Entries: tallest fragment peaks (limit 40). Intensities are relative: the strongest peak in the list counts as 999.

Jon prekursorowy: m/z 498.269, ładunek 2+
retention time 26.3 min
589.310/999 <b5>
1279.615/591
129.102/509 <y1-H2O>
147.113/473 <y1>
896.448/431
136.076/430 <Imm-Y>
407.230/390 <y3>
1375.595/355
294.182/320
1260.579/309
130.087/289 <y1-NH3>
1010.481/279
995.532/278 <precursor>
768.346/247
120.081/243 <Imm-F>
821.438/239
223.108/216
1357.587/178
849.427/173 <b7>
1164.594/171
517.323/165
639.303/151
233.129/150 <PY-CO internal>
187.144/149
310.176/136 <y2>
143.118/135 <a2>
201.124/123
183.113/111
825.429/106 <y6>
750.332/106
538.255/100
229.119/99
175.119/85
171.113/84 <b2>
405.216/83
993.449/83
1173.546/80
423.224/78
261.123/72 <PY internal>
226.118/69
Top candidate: VAFRDPYK - 99%
Molecular formula: C47H70N12O12 | Calculated mass: 994.5236 Da | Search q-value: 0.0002 | Organism: Candida albicans | Order not fixed by the main ion series: V1-A2, F3-D5
Likely also present: IDSYNKETDEFK (3+, m/z 496.90): 229.119 = b2; 294.182 = y2; 423.224 = y3; 538.255 = y4; 639.303 = y5; 768.346 = y6; 1010.481 = y8; 1173.546 = y9; 1260.579 = y10; 1375.595 = y11

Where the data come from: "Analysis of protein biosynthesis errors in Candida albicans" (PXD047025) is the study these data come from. This one is from Candida albicans. Glass-bead lysis, then 12% SDS-PAGE with 8 gel fractions per lane and in-gel tryptic digestion. C18 nanoLC with a 92 min gradient on a Q Exactive, DDA top-10 HCD. Reinjections used exclusion lists of the most abundant peptides. Sample details: strain: T0; genotype: wild type; material: cells; medium: YPD; time: exponential phase (OD 1.0-1.5). The protease here was trypsin. What were the spectra measured on? Q Exactive.